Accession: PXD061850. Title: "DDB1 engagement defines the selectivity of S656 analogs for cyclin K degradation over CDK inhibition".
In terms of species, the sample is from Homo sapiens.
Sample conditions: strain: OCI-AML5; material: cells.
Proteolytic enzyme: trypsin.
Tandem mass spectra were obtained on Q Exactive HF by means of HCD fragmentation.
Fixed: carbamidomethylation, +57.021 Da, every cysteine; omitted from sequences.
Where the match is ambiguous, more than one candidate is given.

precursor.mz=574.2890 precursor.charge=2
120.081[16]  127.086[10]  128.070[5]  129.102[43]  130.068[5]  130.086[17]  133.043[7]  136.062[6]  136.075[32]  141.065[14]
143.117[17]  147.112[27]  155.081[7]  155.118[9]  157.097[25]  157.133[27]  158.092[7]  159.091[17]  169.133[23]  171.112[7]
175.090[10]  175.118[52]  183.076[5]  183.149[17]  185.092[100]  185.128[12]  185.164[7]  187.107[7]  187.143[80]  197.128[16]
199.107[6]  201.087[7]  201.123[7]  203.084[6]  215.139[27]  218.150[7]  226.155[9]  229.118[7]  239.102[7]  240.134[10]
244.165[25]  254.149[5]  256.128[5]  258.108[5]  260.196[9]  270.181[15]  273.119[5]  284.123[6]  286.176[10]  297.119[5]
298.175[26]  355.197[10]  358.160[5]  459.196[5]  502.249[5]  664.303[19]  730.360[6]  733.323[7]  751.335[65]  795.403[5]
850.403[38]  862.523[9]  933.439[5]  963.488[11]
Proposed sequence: [+26.0157]-TGLVSSTWDR (high, 85%)
PTMs: an acetaldehyde adduct on the N-terminus
Precursor mass error: -3.0 ppm
Explained intensity: 39%
Taxon: Homo sapiens
Stretches of unproven order: S6-D9
Annotation: y1 175.12; y5 664.30; y6 751.34; y7 850.40; y8 963.49; b1 128.07; b2 185.09; b3 298.18; y1-NH3 158.09; y2-NH3 273.12; y3-NH3 459.20; y6-H2O 733.32; y9-NH3²⁺ 502.25; a2 157.10; a3 270.18; immonium W 159.09